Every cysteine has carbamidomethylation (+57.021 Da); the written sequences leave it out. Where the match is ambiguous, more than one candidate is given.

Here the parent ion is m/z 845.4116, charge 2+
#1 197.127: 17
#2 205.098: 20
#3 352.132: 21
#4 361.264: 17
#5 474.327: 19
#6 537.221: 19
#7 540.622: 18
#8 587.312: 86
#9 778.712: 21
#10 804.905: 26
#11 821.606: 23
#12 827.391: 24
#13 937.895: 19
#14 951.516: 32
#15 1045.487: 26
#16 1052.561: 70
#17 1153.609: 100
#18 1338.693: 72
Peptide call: GFM[+15.9949]GQTTSFNETLIK (prob. 90%)
Calculated mass: 1688.8080 Da | Mass error: +0.4 ppm | Bonds covered: 6 of 14 | From protein: Asparagine synthetase B (SAMN05444388_10314, A0A1M5KC50)
Assigned peaks: 205.098 [b2] | 352.132 [b3] | 474.327 [y4] | 951.516 [y8] | 1052.561 [y9] | 1153.609 [y10] | 1338.693 [y12]

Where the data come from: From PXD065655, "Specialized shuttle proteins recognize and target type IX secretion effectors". The biological material was derived from Flavobacterium johnsoniae. Recorded for this sample: strain: CJ1827 (streptomycin-resistant derivative of ATCC 17061); material: cell lysate; medium: Casitone Yeast Extract (CYE); extract: anti-GFP co-immunoprecipitation after DSSO cross-linking. Peptides were produced with trypsin as the protease. Instrument | Q Exactive Plus. The software merged each recognised isotope cluster into one peak at charge 1.